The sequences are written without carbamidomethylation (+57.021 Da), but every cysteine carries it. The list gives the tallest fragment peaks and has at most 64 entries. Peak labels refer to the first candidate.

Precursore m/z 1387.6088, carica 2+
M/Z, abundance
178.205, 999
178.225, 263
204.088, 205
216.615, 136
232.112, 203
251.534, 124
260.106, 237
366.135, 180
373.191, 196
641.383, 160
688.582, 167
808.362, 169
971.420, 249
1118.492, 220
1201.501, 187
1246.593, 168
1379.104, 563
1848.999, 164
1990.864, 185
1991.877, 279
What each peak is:
y(6)	808.36
y(7)	971.42
y(8)	1118.49
y(9)	1246.59
y(17)	1990.86
y(20)++	1201.50
b(2)	260.11
b(3)	373.19
a(2)	232.11
precursor-NH3++	1379.10
y(17) isotope	1991.88
Hits: {"CVLFTYGGCQGNGNKFYSEKECR": 0.90}
Elemental formula: C118H176N34O38S3; Error: -0.6 ppm; Cleavages seen: 7 of 22; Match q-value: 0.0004; Neutral mass: 2773.203 Da; Residues whose order the peaks leave open: C1-V2, F4-Y6, G7-N14, S18-R23

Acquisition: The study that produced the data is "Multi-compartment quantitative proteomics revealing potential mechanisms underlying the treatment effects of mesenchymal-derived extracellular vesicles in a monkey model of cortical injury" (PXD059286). This one is from Macaca mulatta. Conditions of this sample: material: depleted plasma; health: cortical injury of primary motor cortex; time: 14 days after injury (before second infusion). For digestion, trypsin was used. Instrument used: Orbitrap Fusion Lumos. Fragmentation used: HCD.